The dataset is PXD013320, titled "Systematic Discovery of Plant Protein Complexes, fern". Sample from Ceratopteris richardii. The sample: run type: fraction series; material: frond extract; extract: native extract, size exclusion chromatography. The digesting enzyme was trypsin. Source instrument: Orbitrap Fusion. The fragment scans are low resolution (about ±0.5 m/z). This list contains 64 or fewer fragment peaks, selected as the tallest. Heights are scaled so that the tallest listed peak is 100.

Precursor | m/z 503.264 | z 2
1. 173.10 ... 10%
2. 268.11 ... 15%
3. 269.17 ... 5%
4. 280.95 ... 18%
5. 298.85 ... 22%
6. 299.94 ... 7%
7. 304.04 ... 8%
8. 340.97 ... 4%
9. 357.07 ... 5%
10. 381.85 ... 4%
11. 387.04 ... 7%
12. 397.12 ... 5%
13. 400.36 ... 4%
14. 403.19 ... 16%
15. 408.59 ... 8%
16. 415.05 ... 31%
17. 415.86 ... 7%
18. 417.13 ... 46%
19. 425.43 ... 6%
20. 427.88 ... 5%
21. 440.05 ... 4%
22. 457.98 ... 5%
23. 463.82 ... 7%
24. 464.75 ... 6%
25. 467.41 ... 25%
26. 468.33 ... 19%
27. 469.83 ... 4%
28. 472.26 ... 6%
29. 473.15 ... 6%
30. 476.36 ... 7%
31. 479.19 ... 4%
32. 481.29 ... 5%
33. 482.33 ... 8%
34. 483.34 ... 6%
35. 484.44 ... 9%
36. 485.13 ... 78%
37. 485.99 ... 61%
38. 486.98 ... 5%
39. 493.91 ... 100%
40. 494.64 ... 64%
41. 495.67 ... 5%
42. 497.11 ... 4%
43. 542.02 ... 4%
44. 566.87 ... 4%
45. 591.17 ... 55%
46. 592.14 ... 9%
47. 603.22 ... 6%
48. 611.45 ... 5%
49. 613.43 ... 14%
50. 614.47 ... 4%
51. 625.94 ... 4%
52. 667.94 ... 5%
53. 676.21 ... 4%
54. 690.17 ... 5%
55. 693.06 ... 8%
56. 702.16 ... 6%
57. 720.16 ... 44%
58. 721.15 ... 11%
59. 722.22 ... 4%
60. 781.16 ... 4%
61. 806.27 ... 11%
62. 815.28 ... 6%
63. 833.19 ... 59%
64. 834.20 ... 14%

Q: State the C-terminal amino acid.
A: R = arginine.

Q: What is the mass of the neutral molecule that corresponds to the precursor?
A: 1004.513 Da, from (m/z − 1.00728) × 2.

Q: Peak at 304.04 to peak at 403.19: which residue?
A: The difference is 99.15, which corresponds to valine (V), residue mass 99.07.

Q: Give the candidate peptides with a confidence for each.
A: ATLESTVER (99%)

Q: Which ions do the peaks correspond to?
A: 304.04 [y2], 403.19 [y3], 591.17 [y5], 720.16 [y6], 833.19 [y7], 417.13 [y7++], 173.10 [b2], 415.05 [b4], 603.22 [b6], 815.28 [y7-H2O], 268.11 [b3-H2O], 397.12 [b4-H2O], 493.91 [precursor-H2O++], 415.86 [b4 isotope], 592.14 [y5 isotope], 721.15 [y6 isotope], 834.20 [y7 isotope]

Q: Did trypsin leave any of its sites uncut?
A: Missed cleavages: none.

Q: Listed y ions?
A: y2, y3, y5, y6 and y7.

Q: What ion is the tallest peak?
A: m/z 493.91: precursor-H2O++, the whole peptide after loss of water.

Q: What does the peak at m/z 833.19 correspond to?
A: m/z 833.19, ion y7, the last 7 residues (LESTVER), charge 1+.